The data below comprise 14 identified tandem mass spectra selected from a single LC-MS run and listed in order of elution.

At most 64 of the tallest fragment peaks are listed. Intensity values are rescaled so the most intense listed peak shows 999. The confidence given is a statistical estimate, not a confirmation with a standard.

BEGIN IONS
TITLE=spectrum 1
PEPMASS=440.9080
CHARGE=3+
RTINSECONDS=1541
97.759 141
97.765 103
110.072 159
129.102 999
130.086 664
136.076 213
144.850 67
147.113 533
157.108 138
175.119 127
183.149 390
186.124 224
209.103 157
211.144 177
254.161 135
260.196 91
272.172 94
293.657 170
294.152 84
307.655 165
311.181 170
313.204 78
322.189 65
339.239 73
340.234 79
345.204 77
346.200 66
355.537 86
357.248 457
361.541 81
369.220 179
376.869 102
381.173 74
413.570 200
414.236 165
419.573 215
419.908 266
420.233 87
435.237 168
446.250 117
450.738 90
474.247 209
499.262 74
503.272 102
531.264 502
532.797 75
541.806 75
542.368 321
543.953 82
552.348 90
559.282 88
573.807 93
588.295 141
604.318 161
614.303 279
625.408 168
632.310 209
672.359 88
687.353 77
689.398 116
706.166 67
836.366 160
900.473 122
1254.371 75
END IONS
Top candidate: RPGYGTM[Oxidation]GKPIK, confident
Fragment assignments: 129.102 y1-H2O, 130.086 y1-NH3, 136.076 Y immonium, 147.113 y1, 183.149 PI-CO internal, 186.124 GK internal, 211.144 PI internal, 254.161 b2, 260.196 y2, 294.152 b3-NH3, 307.655 b6-H2O++, 311.181 b3, 313.204 y6-CH4SO++, 339.239 y3-H2O, 345.204 y6++, 357.248 y3, 381.173 b7-H2O++, 419.573 prec-CH4SO+++, 419.908 prec-CH4SO+++ isotope, 435.237 prec-NH3+++, 446.250 a4, 474.247 b4, 503.272 a5, 531.264 b5, 542.368 y5, 573.807 y11-H2O++, 604.318 a6, 614.303 b6-H2O, 632.310 b6, 689.398 y6, 836.366 b8

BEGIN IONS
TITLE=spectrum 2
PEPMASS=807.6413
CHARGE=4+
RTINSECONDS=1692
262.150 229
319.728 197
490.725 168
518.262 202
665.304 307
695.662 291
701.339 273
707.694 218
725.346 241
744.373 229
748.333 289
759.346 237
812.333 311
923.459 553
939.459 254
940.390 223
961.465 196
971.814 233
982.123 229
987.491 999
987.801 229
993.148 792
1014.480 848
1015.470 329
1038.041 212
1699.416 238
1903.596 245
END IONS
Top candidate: SVPSGNRPQQDQQGRPLSVQQQM[Oxidation]M[Oxidation]QQSR, probable
Fragment assignments: 262.150 y2, 518.262 y4, 665.304 y5, 748.333 y6-CH4SO, 812.333 y6, 923.459 b9, 940.390 y7, 982.123 y25+++, 1014.480 y26+++

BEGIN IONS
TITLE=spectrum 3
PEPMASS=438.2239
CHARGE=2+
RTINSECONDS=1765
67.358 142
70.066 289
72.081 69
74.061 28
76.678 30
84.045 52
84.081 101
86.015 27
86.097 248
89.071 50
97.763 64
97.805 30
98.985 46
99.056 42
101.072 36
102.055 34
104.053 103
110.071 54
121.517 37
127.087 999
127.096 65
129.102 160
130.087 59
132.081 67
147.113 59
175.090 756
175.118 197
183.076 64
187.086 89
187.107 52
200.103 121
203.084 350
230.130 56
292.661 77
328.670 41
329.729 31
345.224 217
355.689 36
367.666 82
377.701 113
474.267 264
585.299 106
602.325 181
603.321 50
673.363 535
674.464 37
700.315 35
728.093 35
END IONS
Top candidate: AMAQEGLR, confident
Fragment assignments: 84.045 E-H2O immonium, 86.097 L/I immonium, 101.072 Q immonium, 102.055 E immonium, 104.053 M immonium, 175.090 a2, 175.118 y1, 200.103 AQ internal, 203.084 b2, 292.661 y5-H2O++, 328.670 y6-NH3++, 345.224 y3, 474.267 y4, 585.299 y5-NH3, 602.325 y5, 673.363 y6

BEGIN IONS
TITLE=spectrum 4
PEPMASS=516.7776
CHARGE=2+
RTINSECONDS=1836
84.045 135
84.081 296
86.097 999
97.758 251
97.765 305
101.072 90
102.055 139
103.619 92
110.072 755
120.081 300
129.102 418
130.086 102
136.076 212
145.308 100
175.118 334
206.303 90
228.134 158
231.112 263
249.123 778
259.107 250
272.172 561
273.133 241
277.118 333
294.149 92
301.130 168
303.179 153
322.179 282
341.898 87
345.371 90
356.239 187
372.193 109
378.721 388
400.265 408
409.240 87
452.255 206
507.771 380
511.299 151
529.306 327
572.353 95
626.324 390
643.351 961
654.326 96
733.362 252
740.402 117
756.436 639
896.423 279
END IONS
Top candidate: EFLNEKPR, confident
Fragment assignments: 84.045 E-H2O immonium, 84.081 K-NH3 immonium, 86.097 L/I immonium, 102.055 a1, 120.081 F immonium, 175.118 y1, 228.134 LN internal, 249.123 a2, 259.107 b2-H2O, 272.172 y2, 277.118 b2, 322.179 y5++, 372.193 b3-H2O, 378.721 y6++, 400.265 y3, 452.255 y7++, 507.771 prec-H2O++, 511.299 y4-H2O, 529.306 y4, 626.324 y5-NH3, 643.351 y5, 756.436 y6

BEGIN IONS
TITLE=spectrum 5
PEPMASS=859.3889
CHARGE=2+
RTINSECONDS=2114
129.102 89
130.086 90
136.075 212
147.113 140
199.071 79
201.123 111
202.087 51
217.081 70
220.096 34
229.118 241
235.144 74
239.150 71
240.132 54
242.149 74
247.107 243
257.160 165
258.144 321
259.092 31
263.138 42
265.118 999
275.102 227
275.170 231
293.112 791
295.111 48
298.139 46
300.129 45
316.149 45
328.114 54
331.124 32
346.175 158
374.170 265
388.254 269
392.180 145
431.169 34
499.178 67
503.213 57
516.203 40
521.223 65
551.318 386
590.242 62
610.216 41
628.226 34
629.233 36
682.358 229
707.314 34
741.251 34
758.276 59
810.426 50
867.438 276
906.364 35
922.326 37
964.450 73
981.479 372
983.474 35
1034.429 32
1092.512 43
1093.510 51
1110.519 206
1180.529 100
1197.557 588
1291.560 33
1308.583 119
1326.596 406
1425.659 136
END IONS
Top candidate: EYVESENGQMYIQK, confident
Fragment assignments: 129.102 y1-H2O, 130.086 y1-NH3, 136.075 Y immonium, 147.113 y1, 199.071 ES-H2O internal, 201.123 VE-CO internal, 217.081 ES internal, 229.118 VE internal, 235.144 YV-CO internal, 242.149 IQ internal, 257.160 y2-H2O, 258.144 y2-NH3, 263.138 YV internal, 265.118 a2, 275.102 b2-H2O, 275.170 y2, 293.112 b2, 295.111 MY internal, 298.139 VES-H2O internal, 300.129 NGQ internal, 316.149 VES internal, 331.124 SEN internal, 374.170 b3-H2O, 388.254 y3, 392.180 b3, 431.169 NGQM internal, 503.213 b4-H2O, 521.223 b4, 551.318 y4, 590.242 b5-H2O, 682.358 y5, 867.438 y7, 964.450 y8-NH3, 981.479 y8, 1092.512 y9-H2O, 1093.510 y9-H2O isotope, 1110.519 y9, 1180.529 y10-NH3, 1197.557 y10, 1308.583 y11-H2O, 1326.596 y11, 1425.659 y12

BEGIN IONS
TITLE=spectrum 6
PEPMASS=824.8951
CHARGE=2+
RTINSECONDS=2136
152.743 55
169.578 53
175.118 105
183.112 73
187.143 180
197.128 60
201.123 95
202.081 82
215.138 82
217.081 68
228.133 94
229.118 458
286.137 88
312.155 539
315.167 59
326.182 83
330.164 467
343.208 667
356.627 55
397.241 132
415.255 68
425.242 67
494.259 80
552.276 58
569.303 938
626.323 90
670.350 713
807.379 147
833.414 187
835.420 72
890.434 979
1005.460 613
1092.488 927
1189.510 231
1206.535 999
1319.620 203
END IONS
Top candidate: IDTLNSDGYTPEPAR, confident
Fragment assignments: 175.118 y1, 187.143 TL-CO internal, 197.128 TL-H2O internal, 201.123 a2, 202.081 NS internal, 215.138 TL internal, 217.081 DT internal, 228.133 LN internal, 229.118 b2, 312.155 b3-H2O, 315.167 LNS internal, 326.182 y3-NH3, 330.164 b3, 343.208 y3, 425.242 b4-H2O, 552.276 y5-NH3, 569.303 y5, 670.350 y6, 833.414 y7, 890.434 y8, 1005.460 y9, 1092.488 y10, 1189.510 y11-NH3, 1206.535 y11, 1319.620 y12

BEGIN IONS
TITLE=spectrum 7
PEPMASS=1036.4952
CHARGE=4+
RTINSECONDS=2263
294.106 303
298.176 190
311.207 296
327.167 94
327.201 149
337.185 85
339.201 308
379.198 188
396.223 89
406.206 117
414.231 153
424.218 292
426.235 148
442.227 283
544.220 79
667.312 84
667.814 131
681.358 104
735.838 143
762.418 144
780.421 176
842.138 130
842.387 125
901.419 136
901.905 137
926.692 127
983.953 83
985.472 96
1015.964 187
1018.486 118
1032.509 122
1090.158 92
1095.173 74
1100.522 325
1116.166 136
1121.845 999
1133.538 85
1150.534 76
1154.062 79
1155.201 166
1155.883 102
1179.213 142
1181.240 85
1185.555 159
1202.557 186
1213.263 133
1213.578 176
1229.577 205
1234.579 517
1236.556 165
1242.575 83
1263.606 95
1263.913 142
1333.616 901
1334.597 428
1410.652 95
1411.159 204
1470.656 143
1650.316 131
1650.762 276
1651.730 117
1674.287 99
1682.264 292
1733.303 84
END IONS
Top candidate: SGPLSPAAVPGNQM[Oxidation]PPRPPSGQSDSIMHPSMNQSSIAQDR, probable
Fragment assignments: 298.176 PLS internal, 327.167 SPAA internal, 337.185 b4-H2O, 339.201 PAAV internal, 414.231 a5, 424.218 b5-H2O, 442.227 b5, 544.220 PGNQM[Oxidation] internal, 667.312 y12++, 667.814 y12++ isotope, 681.358 b8, 735.838 y13++, 762.418 b9-H2O, 780.421 b9, 901.419 y16++, 1018.486 y9, 1121.845 y31+++, 1234.579 y35+++, 1236.556 y11, 1242.575 b37+++, 1263.606 y36+++, 1333.616 y12, 1410.652 y26++, 1411.159 y26++ isotope, 1470.656 y13, 1682.264 y31++

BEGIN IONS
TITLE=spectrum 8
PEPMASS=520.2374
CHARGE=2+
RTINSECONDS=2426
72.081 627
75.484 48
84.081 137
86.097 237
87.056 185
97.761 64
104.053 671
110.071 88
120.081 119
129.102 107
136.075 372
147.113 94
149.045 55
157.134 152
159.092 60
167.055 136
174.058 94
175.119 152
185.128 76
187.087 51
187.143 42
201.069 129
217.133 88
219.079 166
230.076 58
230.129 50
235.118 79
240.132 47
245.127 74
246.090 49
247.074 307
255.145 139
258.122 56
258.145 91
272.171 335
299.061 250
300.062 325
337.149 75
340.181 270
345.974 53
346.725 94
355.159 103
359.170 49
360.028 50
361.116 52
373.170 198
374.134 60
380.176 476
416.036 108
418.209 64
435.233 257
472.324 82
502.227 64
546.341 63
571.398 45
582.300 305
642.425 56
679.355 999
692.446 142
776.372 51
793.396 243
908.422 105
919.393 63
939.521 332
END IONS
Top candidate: MDNPFYPR, confident
Fragment assignments: 87.056 N immonium, 104.053 M immonium, 120.081 F immonium, 136.075 Y immonium, 175.119 y1, 217.133 PF-CO internal, 219.079 a2, 230.076 DN internal, 245.127 PF internal, 247.074 b2, 255.145 y2-NH3, 272.171 y2, 340.181 y5++, 359.170 NPF internal, 361.116 b3, 418.209 y3-NH3, 435.233 y3, 582.300 y4, 679.355 y5, 776.372 y6-NH3, 793.396 y6, 908.422 y7

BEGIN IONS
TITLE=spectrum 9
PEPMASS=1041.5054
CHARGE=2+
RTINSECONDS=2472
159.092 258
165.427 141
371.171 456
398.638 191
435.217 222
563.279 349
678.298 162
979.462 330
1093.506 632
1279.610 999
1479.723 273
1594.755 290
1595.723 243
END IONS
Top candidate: WTTVDSISVNTSLDQNSSK, probable
Fragment assignments: 159.092 W immonium, 371.171 b3-H2O, 435.217 y4, 563.279 y5, 678.298 y6, 979.462 y9, 1093.506 y10, 1279.610 y12, 1479.723 y14, 1594.755 y15

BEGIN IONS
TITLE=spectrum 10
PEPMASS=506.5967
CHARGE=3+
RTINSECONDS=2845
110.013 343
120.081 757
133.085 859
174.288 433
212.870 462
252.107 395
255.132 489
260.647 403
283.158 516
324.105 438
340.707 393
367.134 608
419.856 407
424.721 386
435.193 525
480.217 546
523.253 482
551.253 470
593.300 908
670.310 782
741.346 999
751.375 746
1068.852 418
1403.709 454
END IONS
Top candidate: GGHDIILAAFDNFK, confident
Fragment assignments: 120.081 F immonium, 252.107 b3, 367.134 b4, 480.217 b5, 523.253 y4, 593.300 b6, 670.310 y5, 741.346 y6, 1403.709 y12

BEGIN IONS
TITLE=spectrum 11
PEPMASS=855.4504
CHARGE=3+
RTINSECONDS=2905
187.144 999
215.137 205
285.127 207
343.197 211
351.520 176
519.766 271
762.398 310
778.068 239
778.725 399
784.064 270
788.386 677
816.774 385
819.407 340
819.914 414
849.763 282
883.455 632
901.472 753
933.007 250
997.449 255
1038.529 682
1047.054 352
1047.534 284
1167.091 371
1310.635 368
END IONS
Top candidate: TLQEDLVKDVLSNAHIQNELER, probable
Fragment assignments: 187.144 a2, 215.137 b2, 343.197 b3, 519.766 y8++, 784.064 y20+++, 788.386 y6, 819.407 y14++, 819.914 y14++ isotope, 849.763 prec-NH3+++, 883.455 y15++, 901.472 y7, 933.007 y16++, 1038.529 y8, 1047.054 y18++, 1167.091 y20-NH3++, 1310.635 y11

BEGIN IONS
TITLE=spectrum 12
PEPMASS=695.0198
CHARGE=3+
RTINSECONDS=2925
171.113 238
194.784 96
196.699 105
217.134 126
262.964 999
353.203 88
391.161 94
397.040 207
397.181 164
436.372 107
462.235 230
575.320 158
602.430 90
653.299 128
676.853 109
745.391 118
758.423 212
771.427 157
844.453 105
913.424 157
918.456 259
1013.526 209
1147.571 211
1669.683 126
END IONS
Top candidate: AVIGSTYMLTQDEVLWEK, probable
Fragment assignments: 171.113 b2, 462.235 y3, 575.320 y4, 918.456 y7, 1147.571 y9

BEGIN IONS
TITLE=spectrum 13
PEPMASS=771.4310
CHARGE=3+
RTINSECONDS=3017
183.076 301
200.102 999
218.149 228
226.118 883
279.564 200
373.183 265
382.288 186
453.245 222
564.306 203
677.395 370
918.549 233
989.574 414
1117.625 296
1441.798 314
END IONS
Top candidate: AQVPQFLSPQVQAQLLQFAAK, probable
Fragment assignments: 183.076 b2-NH3, 200.102 b2, 218.149 y2, 226.118 PQ internal, 373.183 PQF internal, 453.245 QVPQ internal, 564.306 y5, 677.395 y6, 918.549 y8, 989.574 y9, 1117.625 y10, 1441.798 y13

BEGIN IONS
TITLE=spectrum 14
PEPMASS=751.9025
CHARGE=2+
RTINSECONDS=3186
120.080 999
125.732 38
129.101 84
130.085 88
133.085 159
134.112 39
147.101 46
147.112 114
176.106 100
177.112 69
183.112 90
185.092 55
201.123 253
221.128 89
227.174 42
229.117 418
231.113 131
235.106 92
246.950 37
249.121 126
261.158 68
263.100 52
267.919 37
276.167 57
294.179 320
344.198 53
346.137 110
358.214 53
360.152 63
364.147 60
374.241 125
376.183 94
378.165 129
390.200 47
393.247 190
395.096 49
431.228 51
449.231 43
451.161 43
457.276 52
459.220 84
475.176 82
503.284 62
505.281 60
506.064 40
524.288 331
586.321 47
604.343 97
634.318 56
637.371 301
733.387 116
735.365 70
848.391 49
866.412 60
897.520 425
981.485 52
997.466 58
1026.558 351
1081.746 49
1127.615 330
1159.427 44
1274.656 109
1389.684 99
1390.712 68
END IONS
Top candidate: IDFTEFLLMVFK, confident
Fragment assignments: 120.080 F immonium, 129.101 y1-H2O, 130.085 y1-NH3, 147.112 y1, 201.123 a2, 221.128 FT-CO internal, 227.174 LL internal, 229.117 b2, 231.113 MV internal, 235.106 DF-CO internal, 249.121 FT internal, 261.158 FL internal, 263.100 DF internal, 276.167 y2-H2O, 294.179 y2, 344.198 LMV internal, 346.137 DFT-H2O internal, 358.214 LLM internal, 360.152 FTE-H2O internal, 364.147 DFT internal, 374.241 FLL internal, 376.183 b3, 378.165 FTE internal, 390.200 EFL internal, 393.247 y3, 459.220 b4-H2O, 503.284 EFLL internal, 505.281 FLLM internal, 524.288 y4, 637.371 y5, 897.520 y7, 1026.558 y8, 1127.615 y9

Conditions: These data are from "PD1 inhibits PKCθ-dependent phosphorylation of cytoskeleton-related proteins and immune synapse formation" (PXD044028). Sample from Homo sapiens. CD4 T cells lysed in Triton buffer; anti-PKCθ immunoprecipitation on protein G beads; 1D SDS-PAGE, 6 gel regions in-gel trypsin digested; nanoLC C18 40 cm, Q Exactive Plus DDA top10 HCD; fractions merged in search. The protease here was trypsin.